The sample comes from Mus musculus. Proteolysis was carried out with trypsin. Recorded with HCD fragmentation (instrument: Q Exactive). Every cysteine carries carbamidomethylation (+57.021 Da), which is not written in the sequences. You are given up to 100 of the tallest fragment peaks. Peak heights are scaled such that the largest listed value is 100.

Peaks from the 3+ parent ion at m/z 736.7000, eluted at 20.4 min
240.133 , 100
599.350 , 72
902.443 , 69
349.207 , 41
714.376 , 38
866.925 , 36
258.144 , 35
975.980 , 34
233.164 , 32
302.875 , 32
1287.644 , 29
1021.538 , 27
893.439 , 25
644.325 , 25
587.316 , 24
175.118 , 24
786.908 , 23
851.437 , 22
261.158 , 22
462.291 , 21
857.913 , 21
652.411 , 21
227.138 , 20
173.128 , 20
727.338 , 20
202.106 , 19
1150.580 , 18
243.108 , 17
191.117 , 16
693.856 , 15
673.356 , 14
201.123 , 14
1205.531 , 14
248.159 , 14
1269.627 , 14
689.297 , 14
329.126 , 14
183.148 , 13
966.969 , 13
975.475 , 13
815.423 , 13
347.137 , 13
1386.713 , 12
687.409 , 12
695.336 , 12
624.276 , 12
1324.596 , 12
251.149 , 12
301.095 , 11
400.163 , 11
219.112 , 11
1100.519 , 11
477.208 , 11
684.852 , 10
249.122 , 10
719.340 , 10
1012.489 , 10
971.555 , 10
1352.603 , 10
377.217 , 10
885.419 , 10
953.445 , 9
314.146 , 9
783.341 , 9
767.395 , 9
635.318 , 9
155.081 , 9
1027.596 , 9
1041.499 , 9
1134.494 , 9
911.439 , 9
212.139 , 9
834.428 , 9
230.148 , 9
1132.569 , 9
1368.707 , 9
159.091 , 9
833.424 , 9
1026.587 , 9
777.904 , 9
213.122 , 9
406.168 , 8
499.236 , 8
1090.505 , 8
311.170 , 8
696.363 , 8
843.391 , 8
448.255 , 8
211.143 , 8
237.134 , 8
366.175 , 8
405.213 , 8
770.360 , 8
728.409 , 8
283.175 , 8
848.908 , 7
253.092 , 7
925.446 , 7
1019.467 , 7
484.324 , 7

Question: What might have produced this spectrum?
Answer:
1. GSLFACSVVHEGLHN[Deamidated]HLTTK (0.99)

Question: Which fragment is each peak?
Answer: 248.16 y2; 349.21 y3; 462.29 y4; 599.35 y5; 714.38 y6; 851.44 y7; 1021.54 y9; 1150.58 y10; 1287.64 y11; 644.33 y11(2+); 1386.71 y12; 693.86 y12(2+); 786.91 y14(2+); 866.93 y15(2+); 902.44 y16(2+); 975.98 y17(2+); 258.14 b3; 405.21 b4; 696.36 y6-18; 833.42 y7-18; 1132.57 y10-18; 1269.63 y11-18; 635.32 y11-18(2+); 1368.71 y12-18; 684.85 y12-18(2+); 777.90 y14-18(2+); 857.91 y15-18(2+); 893.44 y16-18(2+); 966.97 y17-18(2+); 240.13 b3-18; 230.15 a3; 377.22 a4; 173.13 int SL-28; 191.12 int FA-28; 201.12 int SL; 219.11 int FA; 233.16 int LF-28; 237.13 int VH; 251.15 int LH; 253.09 int HN[Deamidated]; 261.16 int LF; 329.13 int CSV-18; 347.14 int CSV; 366.18 int VHE; 834.43 y7-18 M+1

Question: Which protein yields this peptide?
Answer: Ig-like domain-containing protein (Q9D8L4), residues 446 to 465 (other genes whose proteins hold it: 3).

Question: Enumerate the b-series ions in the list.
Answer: b3 and b4.

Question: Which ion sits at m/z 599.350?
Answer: mz=599.350; ion=y5; description=the last 5 residues (HLTTK), charge 1+